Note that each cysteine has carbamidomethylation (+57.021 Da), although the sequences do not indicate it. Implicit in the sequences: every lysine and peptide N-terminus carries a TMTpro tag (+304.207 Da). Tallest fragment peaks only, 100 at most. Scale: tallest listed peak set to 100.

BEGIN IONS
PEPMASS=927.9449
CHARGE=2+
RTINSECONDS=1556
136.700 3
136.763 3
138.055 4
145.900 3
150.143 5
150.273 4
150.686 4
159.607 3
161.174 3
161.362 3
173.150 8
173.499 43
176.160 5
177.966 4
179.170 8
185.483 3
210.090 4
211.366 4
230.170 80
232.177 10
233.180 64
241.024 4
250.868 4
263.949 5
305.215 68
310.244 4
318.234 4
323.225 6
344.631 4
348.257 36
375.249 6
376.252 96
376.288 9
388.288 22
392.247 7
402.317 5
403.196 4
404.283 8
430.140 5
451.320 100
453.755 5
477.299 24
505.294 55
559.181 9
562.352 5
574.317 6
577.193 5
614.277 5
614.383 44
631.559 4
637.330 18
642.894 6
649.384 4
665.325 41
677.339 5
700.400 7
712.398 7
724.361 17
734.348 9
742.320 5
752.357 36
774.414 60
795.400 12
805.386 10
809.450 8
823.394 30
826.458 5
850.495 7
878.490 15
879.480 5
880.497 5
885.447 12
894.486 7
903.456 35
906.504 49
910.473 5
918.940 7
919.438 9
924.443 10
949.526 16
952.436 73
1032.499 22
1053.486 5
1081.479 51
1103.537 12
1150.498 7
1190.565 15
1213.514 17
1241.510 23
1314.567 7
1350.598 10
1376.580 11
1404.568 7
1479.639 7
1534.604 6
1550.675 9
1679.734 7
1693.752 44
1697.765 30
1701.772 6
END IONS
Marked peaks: 451.320 = y1+ +K, 614.383 = y2+ +Y, 774.414 = y3+ +C, 903.456 = y4+ +E, 1032.499 = y5+ +E, 1103.537 = y6+ +A, 1190.565 = y7+ +S, 1350.598 = y8+ +C, 1479.639 = y9+ +E, 376.252 = b1+ +A, 505.294 = b2+ +E, 665.325 = b3+ +C, 752.357 = b4+ +S, 823.394 = b5+ +A, 952.436 = b6+ +E, 1081.479 = b7+ +E, 1241.510 = b8+ +C, 1404.568 = b9+ +Y, 885.447 = y4-H2O+, 734.348 = b4-H2O+, 805.386 = b5-H2O+, 348.257 = a1+, 477.299 = a2+, 637.330 = a3+, 724.361 = a4+, 795.400 = a5+, 924.443 = a6+, 1053.486 = a7+, 1213.514 = a8+, 1376.580 = a9+, 918.940 = prec-H2O++, 919.438 = prec-NH3++, 305.215 = tag ion
Peptide: AECSAEECYK
Chance of being right: 99%
PTMs: only the fixed ones | Calculated mass: 1853.8785 Da | Source protein: NADP-dependent malic enzyme (Me1, P13697) | Residues: 413-422 | Observed mass: 1853.875 Da | Residues whose order the peaks leave open: none

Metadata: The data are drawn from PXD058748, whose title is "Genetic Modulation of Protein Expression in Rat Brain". The sample derives from Rattus norvegicus. Recorded for this sample: material: whole brain. Proteins were cut into peptides with trypsin. Spectra were recorded on Orbitrap Fusion using HCD fragmentation.